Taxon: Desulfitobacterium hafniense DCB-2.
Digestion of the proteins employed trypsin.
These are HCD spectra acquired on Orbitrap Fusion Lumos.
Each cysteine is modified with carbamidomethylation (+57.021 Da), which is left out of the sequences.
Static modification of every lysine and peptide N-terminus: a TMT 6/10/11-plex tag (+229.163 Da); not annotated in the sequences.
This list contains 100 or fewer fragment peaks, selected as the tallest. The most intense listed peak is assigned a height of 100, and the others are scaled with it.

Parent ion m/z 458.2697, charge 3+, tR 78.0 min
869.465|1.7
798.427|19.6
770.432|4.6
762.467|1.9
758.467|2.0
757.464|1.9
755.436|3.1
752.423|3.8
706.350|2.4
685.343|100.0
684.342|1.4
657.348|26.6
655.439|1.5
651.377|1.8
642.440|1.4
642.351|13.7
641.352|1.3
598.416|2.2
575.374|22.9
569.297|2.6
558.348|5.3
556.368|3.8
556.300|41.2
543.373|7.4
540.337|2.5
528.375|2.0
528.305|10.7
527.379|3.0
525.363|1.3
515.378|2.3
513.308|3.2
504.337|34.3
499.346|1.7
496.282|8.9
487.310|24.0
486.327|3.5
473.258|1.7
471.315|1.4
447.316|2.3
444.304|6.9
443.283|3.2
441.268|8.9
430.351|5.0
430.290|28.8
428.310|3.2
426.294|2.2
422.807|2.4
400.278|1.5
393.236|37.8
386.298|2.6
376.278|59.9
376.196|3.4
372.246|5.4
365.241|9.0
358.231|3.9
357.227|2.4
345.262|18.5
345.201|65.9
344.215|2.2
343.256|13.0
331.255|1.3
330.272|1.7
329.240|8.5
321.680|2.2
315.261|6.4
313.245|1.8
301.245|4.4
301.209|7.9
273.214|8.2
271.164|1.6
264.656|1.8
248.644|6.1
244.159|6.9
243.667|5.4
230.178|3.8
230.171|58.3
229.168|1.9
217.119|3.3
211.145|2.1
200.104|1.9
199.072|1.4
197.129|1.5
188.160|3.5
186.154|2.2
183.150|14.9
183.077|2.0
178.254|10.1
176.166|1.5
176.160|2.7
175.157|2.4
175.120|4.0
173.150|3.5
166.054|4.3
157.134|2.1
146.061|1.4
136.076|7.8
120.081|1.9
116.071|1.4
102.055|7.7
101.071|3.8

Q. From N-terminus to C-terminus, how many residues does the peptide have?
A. 7 residues long.

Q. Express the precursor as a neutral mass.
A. The expression (m/z − 1.00728) × 3 evaluates to 1371.787 Da.

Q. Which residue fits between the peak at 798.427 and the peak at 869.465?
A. For a gap of 71.038, the match is alanine (A), with residue mass 71.037.

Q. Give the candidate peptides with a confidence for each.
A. YYELAQK [0.98]

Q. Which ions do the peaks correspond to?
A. [(101.071, "imm Q"), (102.055, "imm E"), (136.076, "imm Y"), (200.104, "int(AQ)"), (230.171, "cleaved tag"), (244.159, "y2-NH3++"), (365.241, "a1"), (376.278, "y1"), (393.236, "b1"), (486.327, "y2-H2O"), (487.310, "y2-NH3"), (504.337, "y2"), (528.305, "a2"), (556.300, "b2"), (558.348, "y3-NH3"), (575.374, "y3"), (657.348, "a3"), (685.343, "b3"), (770.432, "a4"), (798.427, "b4"), (869.465, "b5")]

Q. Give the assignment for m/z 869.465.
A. m/z 869.465 = b5; the first 5 residues (YYELA), charge 1+.